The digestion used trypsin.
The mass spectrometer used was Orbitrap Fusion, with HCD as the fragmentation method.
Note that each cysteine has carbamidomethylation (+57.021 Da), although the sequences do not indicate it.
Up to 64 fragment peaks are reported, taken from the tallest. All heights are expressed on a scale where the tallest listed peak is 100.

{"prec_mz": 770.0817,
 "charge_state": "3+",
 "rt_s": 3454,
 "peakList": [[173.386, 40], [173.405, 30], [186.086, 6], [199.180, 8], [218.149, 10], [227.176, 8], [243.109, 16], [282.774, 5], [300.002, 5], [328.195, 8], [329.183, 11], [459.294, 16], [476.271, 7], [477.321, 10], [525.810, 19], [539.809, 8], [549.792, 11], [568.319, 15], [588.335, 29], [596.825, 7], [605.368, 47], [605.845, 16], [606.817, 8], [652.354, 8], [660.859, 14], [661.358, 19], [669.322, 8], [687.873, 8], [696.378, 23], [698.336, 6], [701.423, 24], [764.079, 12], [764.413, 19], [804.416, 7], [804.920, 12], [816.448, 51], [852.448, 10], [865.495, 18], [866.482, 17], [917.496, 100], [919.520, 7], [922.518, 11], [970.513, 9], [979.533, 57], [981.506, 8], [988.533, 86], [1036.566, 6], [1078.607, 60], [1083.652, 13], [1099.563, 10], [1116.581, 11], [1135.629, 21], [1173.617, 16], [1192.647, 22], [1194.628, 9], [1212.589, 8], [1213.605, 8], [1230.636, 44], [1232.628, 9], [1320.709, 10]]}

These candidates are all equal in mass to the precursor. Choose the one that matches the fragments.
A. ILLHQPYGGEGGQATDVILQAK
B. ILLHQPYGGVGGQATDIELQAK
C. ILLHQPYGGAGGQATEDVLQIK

ILLHQPYGGVGGQATDIELQAK, option B. Matches (b and y ions) = 9 for A, 26 for B and 7 for C.

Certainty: 99%
Assignments:
ion	m/z
GQ internal	186.086
a2+	199.180
y2+	218.149
b2+	227.176
GGQ internal	243.109
y3-NH3+	329.183
y4+	459.294
b4+	477.321
b10++	539.809
y10-H2O++	549.792
b11++	568.319
y5+	588.335
b12++	596.825
y12-H2O++	606.817
b13-NH3++	652.354
b13++	660.859
b13++ iso1	661.358
b14-NH3++	687.873
b14++	696.378
y6+	701.423
parent-H2O+++	764.079
parent-NH3+++	764.413
b16++	804.416
b16++ iso1	804.920
y7+	816.448
y17++	852.448
b7+	865.495
y8+	917.496
b8+	922.518
y9-H2O+	970.513
b9+	979.533
y9+	988.533
b10+	1078.607
y10-NH3+	1099.563
y10+	1116.581
b11+	1135.629
y11+	1173.617
b12+	1192.647
y12-NH3+	1213.605
y12+	1230.636
b13+	1320.709